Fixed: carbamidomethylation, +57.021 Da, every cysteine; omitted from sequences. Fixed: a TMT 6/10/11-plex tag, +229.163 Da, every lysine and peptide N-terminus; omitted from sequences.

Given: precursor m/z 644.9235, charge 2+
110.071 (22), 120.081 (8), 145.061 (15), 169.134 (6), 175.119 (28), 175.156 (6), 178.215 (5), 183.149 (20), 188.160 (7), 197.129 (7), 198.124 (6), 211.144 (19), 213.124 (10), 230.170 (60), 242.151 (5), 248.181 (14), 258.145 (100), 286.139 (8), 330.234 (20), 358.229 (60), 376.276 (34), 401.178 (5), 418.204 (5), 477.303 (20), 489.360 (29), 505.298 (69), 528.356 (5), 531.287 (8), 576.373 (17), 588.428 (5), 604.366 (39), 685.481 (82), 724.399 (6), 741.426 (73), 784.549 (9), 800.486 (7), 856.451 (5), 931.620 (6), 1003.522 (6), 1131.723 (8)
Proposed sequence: QFVPVLK 99%
Calculated mass: 1287.8320 Da
Error: +0.3 ppm
Cleavages seen: 6 of 6
Observed mass: 1287.832 Da
Identified fragments: 120.081 [Imm-F], 169.134 [internal VP-CO], 197.129 [internal VP], 230.170 [intact tag], 330.234 [a1], 358.229 [b1], 376.276 [y1], 477.303 [a2], 489.360 [y2], 505.298 [b2], 576.373 [a3], 588.428 [y3], 604.366 [b3], 685.481 [y4], 784.549 [y5], 800.486 [b5], 931.620 [y6]

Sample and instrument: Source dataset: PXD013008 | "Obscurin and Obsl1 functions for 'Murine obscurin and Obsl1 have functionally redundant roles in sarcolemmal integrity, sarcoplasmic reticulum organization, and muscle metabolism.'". Sampled organism(s): Mus musculus. Recorded for this sample: run type: fraction series; material: soleus muscle. Digestion protease: trypsin. Fragment spectra were generated by HCD and measured on LTQ Orbitrap Elite.